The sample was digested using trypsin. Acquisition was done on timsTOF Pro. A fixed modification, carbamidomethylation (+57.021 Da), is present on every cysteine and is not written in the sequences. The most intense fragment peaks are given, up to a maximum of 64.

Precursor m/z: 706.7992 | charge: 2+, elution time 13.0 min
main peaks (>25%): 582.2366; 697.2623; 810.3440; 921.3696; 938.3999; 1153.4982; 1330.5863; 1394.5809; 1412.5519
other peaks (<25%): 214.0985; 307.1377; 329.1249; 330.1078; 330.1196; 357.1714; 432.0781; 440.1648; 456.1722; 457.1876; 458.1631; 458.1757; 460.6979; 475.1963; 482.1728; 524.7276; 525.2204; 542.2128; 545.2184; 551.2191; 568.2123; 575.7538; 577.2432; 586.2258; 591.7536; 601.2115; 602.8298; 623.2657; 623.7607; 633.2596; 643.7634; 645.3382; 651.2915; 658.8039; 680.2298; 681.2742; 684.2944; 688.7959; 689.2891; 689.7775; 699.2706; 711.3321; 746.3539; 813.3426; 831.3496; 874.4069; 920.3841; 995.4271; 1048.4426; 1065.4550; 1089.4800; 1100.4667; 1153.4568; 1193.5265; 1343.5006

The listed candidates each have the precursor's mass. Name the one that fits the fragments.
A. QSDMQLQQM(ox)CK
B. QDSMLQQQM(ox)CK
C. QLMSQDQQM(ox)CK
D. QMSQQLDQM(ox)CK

The answer is D.

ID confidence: near certain
Assigned peaks: 810.3440: y6, 938.3999: y7, 1153.4982: y9, 582.2366: y4, 697.2623: y5, 921.3696: y7-NH3, 813.3426: b7-H2O, 633.2596: y5-CH4SO, 586.2258: b5-NH3, 329.1249: b3-H2O, 680.2298: y5-NH3, 874.4069: y7-CH4SO, 525.2204: y8-NH3++, 457.1876: b4-H2O, 920.3841: y7-H2O, 1048.4426: y8-H2O, 307.1377: y2, 330.1078: b3-NH3, 577.2432: y9++, 460.6979: y7-H2O++, 475.1963: b4, 524.7276: y8-H2O++, 458.1757: b4-NH3